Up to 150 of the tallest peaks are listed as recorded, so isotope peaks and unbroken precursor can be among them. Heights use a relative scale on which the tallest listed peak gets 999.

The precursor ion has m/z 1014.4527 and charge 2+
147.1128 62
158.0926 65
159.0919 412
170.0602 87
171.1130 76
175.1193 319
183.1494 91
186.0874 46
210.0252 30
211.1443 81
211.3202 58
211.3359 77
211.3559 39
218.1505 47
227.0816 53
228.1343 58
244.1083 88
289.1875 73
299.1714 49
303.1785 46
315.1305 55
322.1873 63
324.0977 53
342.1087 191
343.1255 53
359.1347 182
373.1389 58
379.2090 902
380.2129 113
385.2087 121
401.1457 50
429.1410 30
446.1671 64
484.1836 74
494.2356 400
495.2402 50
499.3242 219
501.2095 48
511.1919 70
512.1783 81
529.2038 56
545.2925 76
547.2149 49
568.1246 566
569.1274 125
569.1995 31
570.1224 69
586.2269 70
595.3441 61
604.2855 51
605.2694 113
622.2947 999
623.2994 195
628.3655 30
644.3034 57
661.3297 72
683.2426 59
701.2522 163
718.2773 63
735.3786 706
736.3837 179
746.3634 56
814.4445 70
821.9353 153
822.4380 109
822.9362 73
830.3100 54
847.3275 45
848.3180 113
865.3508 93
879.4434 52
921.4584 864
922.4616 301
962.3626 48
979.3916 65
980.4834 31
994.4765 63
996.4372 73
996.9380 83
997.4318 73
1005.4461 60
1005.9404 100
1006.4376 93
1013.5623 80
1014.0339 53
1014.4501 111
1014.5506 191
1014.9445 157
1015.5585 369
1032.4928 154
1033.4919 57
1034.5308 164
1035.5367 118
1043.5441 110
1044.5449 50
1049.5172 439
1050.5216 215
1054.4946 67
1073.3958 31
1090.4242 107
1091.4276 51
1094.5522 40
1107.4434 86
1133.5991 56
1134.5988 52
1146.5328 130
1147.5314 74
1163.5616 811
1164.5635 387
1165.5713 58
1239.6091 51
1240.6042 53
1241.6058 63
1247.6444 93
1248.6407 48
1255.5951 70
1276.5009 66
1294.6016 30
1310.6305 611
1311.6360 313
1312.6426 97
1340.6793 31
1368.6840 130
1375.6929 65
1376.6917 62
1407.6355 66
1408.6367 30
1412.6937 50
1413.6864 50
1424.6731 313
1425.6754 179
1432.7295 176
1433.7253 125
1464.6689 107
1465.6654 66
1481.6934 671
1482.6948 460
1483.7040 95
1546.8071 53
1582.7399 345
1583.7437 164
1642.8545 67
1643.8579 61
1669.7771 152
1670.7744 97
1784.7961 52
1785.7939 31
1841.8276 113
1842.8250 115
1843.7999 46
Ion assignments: y5 622.2947, y3 379.2090, y7 921.4584, y9 1163.5616, y6 735.3786, y12 1481.6934, y10 1310.6305, y12 M+1 1482.6948, y8 1049.5172, imm(W) 159.0919, y4 494.2356, y9 M+1 1164.5635, y13 1582.7399, y1 175.1193, y10 M+1 1311.6360, y11 1424.6731, y7 M+1 922.4616, y8 M+1 1050.5216, y5 M+1 623.2994, b3 359.1347, y6 M+1 736.3837, y11 M+1 1425.6754, y13 M+1 1583.7437, b7-NH3 701.2522, precursor²⁺ M+1 1014.9445, y8-NH3 1032.4928, y14 1669.7771, y9-NH3 1146.5328, y16 M+1 1842.8250, b8-NH3 848.3180, y5-NH3 605.2694, y16 1841.8276, y3 M+1 380.2129, precursor²⁺ 1014.4501, b10-NH3 1090.4242, y12-NH3 1464.6689, precursor-NH3²⁺ 1005.9404, y10 M+2 1312.6426, y14 M+1 1670.7744, y12 M+2 1483.7040, b8 865.3508, precursor-NH3²⁺ M+1 1006.4376, b2 244.1083, b10 1107.4434, y9-NH3 M+1 1147.5314, b6-H2O 586.2269, y11-NH3 1407.6355, b11-NH3 1276.5009, y12-NH3 M+1 1465.6654, b9 979.3916, y1-NH3 158.0926, b4 446.1671, y2 322.1873, b7 718.2773, precursor-H2O²⁺ 1005.4461, y9 M+2 1165.5713, y8-NH3 M+1 1033.4919, b5-H2O 529.2038, y15 1784.7961, b10-NH3 M+1 1091.4276, y5-H2O 604.2855, y4 M+1 495.2402, b5 547.2149, b9-NH3 962.3626, y15 M+1 1785.7939, y11-NH3 M+1 1408.6367
Rank 1: WGDSTGNFNQWIQDGFR (99%)
Elemental formula: C91H122N26O28
Calculated mass: 2026.8922 Da
Error: -0.7 ppm
Share of listed intensity explained: 67%
Cleavages seen: 16 of 16
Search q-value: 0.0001
Protein match: Sll1775 protein (sll1775, P73619)
Location: 214-230
Measured neutral mass: 2026.891 Da
Likely also present: LGVDPLGGANVGYWEPIAAK, 2+, precursor 1014.03. Ions: y1 147.1128, b2 171.1130, y2 218.1505, y3 289.1875, b4 385.2087, y5 499.3242, b6 595.3441, y6 628.3655, y7 814.4445, y9 1034.5308, y10 1133.5991, y11 1247.6444, y13 1375.6929, y14 1432.7295, y16 1642.8545

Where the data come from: Taxonomy: Synechocystis sp. PCC 6803 substr. GT-I. The protease used was trypsin. Spectra were recorded on Q Exactive HF using HCD fragmentation.